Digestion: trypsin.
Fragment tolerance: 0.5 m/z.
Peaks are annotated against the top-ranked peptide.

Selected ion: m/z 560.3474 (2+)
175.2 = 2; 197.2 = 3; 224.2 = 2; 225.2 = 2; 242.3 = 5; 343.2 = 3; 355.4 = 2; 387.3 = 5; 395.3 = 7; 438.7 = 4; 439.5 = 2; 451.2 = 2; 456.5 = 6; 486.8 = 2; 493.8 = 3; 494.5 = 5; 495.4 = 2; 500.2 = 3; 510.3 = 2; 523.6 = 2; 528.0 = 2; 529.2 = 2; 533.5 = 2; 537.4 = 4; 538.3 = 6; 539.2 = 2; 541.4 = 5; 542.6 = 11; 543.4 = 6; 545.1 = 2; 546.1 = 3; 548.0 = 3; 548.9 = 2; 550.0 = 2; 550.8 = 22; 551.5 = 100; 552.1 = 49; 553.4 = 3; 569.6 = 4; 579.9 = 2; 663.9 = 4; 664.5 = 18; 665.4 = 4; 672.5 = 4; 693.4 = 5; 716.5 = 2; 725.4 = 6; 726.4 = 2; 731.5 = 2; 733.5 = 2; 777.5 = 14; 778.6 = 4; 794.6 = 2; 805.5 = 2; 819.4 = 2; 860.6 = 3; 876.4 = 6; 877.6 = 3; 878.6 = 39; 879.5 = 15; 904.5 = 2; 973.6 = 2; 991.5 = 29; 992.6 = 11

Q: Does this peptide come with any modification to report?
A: Modifications to report: none.

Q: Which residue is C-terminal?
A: R = arginine.

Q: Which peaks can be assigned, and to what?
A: y1 = 175.2, y3 = 395.3, y4 = 494.5, y6 = 664.5, y7 = 777.5, y8 = 878.6, y9 = 991.5, b2 = 242.3, b3 = 343.2, b4 = 456.5, b5 = 569.6, b7 = 725.4, y8-H2O = 860.6, b2-H2O = 224.2, y4 M+1 = 495.4, y6 M+1 = 665.4, b7 M+1 = 726.4, y7 M+1 = 778.6, y8 M+1 = 879.5, y9 M+1 = 992.6

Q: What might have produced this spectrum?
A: KLTLIGVGYR
Probability correct: 99%
Could also be: none close